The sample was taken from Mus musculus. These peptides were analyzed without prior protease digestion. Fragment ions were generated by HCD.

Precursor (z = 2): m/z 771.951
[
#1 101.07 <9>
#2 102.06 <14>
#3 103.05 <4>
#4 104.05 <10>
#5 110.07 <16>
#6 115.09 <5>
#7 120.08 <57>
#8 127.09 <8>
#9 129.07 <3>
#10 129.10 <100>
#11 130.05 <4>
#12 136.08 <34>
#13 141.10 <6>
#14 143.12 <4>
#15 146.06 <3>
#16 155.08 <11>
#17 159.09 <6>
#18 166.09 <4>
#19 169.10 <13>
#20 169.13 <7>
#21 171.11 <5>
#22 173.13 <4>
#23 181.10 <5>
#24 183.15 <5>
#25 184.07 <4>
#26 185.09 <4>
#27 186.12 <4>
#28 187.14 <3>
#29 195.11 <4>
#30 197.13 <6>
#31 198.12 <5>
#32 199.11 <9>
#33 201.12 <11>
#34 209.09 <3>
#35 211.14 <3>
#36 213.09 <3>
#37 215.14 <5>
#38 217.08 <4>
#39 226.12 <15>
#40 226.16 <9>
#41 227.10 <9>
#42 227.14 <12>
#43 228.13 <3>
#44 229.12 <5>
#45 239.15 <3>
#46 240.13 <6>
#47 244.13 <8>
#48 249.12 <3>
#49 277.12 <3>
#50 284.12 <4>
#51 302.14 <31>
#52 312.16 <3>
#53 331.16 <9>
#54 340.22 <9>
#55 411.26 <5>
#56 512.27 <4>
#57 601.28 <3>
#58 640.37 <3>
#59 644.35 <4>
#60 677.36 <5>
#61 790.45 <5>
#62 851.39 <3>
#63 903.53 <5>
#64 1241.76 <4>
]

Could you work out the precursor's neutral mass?
Subtract 1.00728 from the m/z and multiply the result by 2: 1541.887 Da.

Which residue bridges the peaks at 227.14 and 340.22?
A residue mass of 113.08, that of leucine or isoleucine (L/I), matches the observed gap of 113.08.

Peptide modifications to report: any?
Yes. Modification list: acetylation on the N-terminus.

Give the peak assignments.
ion	m/z
y3+	302.14
y5+	512.27
y6+	640.37
b2+	227.14
b3+	340.22
b4+	411.26
b6+	677.36
b7+	790.45
b8+	903.53
b11+	1241.76
y3-H2O+	284.12
immonium E	102.06
immonium H	110.07

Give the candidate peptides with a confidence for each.
* (+42.01)-ALLAEHLLKPLPAD 0.99

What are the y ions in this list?
y3, y5 and y6.